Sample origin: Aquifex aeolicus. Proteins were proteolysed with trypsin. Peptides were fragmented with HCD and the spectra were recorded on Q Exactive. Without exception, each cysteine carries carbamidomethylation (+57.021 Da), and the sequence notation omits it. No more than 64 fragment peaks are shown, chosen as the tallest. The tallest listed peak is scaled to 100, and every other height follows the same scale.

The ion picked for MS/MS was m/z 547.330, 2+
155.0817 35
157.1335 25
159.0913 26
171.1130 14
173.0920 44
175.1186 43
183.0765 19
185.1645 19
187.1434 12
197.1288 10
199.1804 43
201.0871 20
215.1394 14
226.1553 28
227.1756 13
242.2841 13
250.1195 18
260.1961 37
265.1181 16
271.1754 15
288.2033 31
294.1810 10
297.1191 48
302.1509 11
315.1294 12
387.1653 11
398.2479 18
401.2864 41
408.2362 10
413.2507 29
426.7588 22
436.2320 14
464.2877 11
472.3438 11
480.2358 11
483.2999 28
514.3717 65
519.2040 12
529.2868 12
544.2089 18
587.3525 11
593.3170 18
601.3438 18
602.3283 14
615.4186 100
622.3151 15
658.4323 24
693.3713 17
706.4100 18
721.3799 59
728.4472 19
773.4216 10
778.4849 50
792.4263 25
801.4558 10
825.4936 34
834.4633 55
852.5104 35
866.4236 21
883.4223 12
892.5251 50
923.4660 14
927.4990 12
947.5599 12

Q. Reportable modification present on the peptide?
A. No, there is none to report.

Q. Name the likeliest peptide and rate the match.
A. GALGHWVIIK
ID confidence: high
Runners-up: none found

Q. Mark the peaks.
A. W immonium at 159.09, y2 at 260.20, y6++ at 398.25, a5 at 408.24, y7++ at 426.76, b5 at 436.23, y4 at 472.34, int. GHWV at 480.24, y8++ at 483.30, b6 at 622.32, y5 at 658.43, b7 at 721.38, b8 at 834.46, y7 at 852.51, b9 at 947.56
Another precursor seems to contribute: EANYTLILR [z=2] - y1 at 175.12, b2 at 201.09, y2 at 288.20, b3 at 315.13, y3 at 401.29, y4 at 514.37, y5 at 615.42, y6 at 778.48, y7 at 892.53